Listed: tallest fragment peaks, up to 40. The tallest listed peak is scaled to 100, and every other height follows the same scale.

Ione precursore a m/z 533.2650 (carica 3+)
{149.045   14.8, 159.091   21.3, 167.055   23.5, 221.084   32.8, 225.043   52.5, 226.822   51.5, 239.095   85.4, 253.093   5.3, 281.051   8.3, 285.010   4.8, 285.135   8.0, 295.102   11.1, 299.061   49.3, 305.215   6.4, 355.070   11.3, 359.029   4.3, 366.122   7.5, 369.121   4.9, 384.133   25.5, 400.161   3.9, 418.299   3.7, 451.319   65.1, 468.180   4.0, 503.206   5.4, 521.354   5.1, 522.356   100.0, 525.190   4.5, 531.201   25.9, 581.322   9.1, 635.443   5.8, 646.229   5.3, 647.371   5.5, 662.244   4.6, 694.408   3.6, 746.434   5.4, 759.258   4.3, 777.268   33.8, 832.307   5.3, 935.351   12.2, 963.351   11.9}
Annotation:
451.319	y1
522.356	y2
635.443	y3
384.133	b3
531.201	b4
662.244	b5
777.268	b6
963.351	b7
366.122	b3-H2O
759.258	b6-H2O
503.206	a4
935.351	a7
253.093	DH internal
285.135	HF internal
400.161	DHF internal
159.091	Imm-W
305.215	cleaved tag
Best candidate: MDHFMDWLAK[TMTpro]
Assignment confidence: 99%
Modified residues: a TMTpro tag on K10; Chemical formula: C67[13C]7H109N15[15N]2O18S2; Precursor error: -1.4 ppm; Intensity explained: 46%; Backbone bonds with an ion: 7 of 9; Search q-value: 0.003; Observed mass: 1596.773 Da; Residues whose order the peaks leave open: M1-H3

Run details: Digestion: trypsin. Note that the instrument was Orbitrap Fusion Lumos.